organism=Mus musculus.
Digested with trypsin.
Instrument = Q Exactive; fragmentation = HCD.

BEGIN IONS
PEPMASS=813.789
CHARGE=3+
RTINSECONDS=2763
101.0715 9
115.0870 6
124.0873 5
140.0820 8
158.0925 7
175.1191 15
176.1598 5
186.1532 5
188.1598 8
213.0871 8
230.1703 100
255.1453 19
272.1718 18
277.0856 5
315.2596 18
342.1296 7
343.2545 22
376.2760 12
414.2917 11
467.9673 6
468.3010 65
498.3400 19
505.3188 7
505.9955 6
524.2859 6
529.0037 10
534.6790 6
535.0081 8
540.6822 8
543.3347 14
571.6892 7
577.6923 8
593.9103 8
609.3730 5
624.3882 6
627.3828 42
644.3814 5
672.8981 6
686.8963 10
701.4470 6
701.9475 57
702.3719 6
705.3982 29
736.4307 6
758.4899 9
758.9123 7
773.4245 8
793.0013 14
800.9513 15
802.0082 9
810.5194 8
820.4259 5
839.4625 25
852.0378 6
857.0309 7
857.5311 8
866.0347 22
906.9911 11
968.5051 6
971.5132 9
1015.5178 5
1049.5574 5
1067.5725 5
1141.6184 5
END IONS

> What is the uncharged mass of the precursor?
Neutral mass = 3 × (m/z − 1.00728) = 2438.345 Da.

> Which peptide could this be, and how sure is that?
1. (tmt)-IAETEQNK(tmt)VEPDELLPR [99%]

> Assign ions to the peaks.
imm(Q) 101.0715
y_1-NH3 158.0925
y_1 175.1191
whole tag 230.1703
y_2-NH3 255.1453
y_2 272.1718
a_1 315.2596
internal EPD 342.1296
b_1 343.2545
b_2 414.2917
y_4 498.3400
b_3 543.3347
y_5-H2O 609.3730
y_5 627.3828
b_4 644.3814
b_8²⁺ 686.8963
b_9²⁺ 736.4307
b_5 773.4245
b_10²⁺ 800.9513
y_7 839.4625
b_12²⁺ 906.9911
y_8 968.5051
b_13²⁺ 971.5132
b_7 1015.5178
y_9-H2O 1049.5574
y_9 1067.5725

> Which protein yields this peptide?
Cardiomyopathy-associated protein 5 (Cmya5, E9QLJ0), residues 1124 to 1140.

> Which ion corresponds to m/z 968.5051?
The signal at m/z 968.5051 is annotated y_8: the last 8 residues (EPDELLPR), charge 1+.